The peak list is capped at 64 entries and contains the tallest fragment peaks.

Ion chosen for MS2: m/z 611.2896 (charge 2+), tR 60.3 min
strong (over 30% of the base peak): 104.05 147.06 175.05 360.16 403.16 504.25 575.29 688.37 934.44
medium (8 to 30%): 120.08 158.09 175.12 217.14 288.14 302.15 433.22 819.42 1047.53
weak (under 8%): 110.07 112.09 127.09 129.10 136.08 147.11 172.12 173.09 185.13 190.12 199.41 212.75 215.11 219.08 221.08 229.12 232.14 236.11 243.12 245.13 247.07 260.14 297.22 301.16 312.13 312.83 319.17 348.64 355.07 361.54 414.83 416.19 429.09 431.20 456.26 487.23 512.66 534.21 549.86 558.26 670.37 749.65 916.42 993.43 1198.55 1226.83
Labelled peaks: 104.05 is Imm-M; 112.09 is Imm-R-NH3; 147.06 is a1; 158.09 is y1-NH3; 175.05 is b1; 175.12 is y1; 185.13 is internal LA; 215.11 is y2-NH3; 217.14 is internal ML-CO; 219.08 is internal DM-CO; 229.12 is internal ID; 232.14 is y2; 245.13 is internal ML; 247.07 is internal DM; 260.14 is a2; 288.14 is b2; 301.16 is y3-H2O; 302.15 is y3-NH3; 319.17 is y3; 360.16 is internal IDM; 403.16 is b3; 416.19 is y4-NH3; 431.20 is internal DMLA; 433.22 is y4; 487.23 is y5-NH3; 504.25 is y5; 534.21 is b4; 558.26 is y6-NH3; 575.29 is y6; 670.37 is y7-H2O; 688.37 is y7; 819.42 is y8; 916.42 is y9-H2O; 934.44 is y9; 1047.53 is y10
Plausible peptides:
* [+43.0058]-MIDMLAANSGR: 0.99
Molecular formula: C48H84N16O17S2
Cleavages seen: 10 of 10
Source protein: Probable ATP-dependent RNA helicase DDX46 (DDX46, Q7L014)
Species: Homo sapiens
Observed mass: 1220.565 Da
Stretches of unproven order: none

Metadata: Material from Homo sapiens was analysed. The sample: clinical group: histologically normal; time: adult; material: CD4+ T cells; extract: basic reversed-phase peptide fractionation; method: basic reversed-phase fractionation, LTQ Orbitrap Velos; fraction: 17. Proteolysis: trypsin. Fragmentation type: HCD.